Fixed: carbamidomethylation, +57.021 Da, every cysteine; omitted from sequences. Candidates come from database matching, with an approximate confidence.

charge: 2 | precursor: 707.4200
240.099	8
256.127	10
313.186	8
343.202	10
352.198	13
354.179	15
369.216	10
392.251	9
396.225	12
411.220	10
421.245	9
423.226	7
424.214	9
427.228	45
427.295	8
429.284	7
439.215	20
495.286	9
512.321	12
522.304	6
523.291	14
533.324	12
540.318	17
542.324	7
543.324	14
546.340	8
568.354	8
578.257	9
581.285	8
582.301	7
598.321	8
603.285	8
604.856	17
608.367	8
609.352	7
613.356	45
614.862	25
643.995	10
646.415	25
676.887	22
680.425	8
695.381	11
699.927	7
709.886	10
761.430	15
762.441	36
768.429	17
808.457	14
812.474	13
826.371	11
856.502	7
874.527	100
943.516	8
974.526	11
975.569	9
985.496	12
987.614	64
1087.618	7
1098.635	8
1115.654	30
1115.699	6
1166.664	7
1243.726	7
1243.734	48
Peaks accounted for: 533.324 (y5+); 646.415 (y6+); 761.430 (y7+); 874.527 (y8+); 987.614 (y9+); 1115.654 (y10+); 1243.726 (y11+); 427.228 (b4+); 540.318 (b5+); 768.429 (b7+); 1166.664 (b11+); 856.502 (y8-H2O+); 1098.635 (y10-NH3+); 613.356 (y11-H2O++); 522.304 (b5-H2O+); 523.291 (b5-NH3+); 512.321 (a5+)
Peptide call: AVQQLIDLLTATK (0.99)
Elemental formula: C63H112N16O20
Monoisotopic mass: 1412.8239 Da
Matched intensity: 44%
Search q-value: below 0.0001
Observed mass: 1412.825 Da

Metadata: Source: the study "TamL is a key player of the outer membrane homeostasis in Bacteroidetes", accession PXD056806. Origin (species): Flavobacterium johnsoniae. Enzyme used for proteolysis: trypsin. For these measurements the instrument was timsTOF Pro.